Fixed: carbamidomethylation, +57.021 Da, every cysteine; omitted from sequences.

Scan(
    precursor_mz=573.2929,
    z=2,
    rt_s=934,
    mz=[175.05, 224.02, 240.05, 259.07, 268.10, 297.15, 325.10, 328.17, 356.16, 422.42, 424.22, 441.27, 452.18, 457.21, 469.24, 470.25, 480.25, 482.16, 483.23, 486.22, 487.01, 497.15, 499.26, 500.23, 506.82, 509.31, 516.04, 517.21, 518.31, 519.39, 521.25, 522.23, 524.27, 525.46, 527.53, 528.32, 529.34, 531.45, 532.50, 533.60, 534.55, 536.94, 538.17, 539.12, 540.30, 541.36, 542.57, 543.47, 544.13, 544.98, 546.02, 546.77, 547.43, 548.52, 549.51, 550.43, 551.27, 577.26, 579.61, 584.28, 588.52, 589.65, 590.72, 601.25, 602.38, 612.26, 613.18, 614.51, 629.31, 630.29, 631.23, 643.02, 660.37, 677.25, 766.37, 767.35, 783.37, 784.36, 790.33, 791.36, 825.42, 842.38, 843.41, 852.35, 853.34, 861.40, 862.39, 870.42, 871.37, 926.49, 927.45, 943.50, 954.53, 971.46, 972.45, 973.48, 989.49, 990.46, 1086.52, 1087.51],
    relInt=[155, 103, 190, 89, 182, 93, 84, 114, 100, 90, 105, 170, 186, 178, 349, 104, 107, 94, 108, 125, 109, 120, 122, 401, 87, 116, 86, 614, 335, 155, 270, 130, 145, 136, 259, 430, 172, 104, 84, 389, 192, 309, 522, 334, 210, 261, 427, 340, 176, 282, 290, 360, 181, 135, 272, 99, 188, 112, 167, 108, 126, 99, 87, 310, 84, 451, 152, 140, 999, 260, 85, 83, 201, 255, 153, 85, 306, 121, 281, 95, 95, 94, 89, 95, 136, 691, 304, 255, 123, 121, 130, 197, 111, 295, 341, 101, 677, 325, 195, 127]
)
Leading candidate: RQALCPGSTR
Reliability: confident
Next best: n/a
Monoisotopic mass: 1144.5771 Da; Error: -5.1 ppm; Backbone bonds with an ion: 8 of 9; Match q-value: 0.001
Peak annotations: 629.31 is b5, 861.40 is y8, 989.49 is y9, 517.21 is y5, 612.26 is b5-NH3, 469.24 is b4, 990.46 is y9 13C, 783.37 is b7, 862.39 is y8 13C, 971.46 is b9, 790.33 is y7, 630.29 is b5 13C, 870.42 is b8, 677.25 is y6, 452.18 is b4-NH3, 268.10 is b2-NH3, 441.27 is a4, 175.05 is y1, 766.37 is b7-NH3, 613.18 is b5-NH3 13C, 853.34 is b8-NH3, 871.37 is b8 13C, 499.26 is y5-H2O, 784.36 is b7 13C, 328.17 is a3, 470.25 is b4 13C, 356.16 is b3, 852.35 is b8-H2O, 791.36 is y7 13C, 767.35 is b7-NH3 13C

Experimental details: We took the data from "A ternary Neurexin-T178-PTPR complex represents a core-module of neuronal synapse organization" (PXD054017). The study's record names Mus musculus and Rattus norvegicus. Conditions of this sample: material: brain membrane fraction; genotype: NRX3 knockout; treatment: affinity purification with anti-NRX3; method: Orbitrap Elite, CID top10. Protease used: trypsin. Fragmented by CID. Fragment m/z values are accurate only to about 0.5.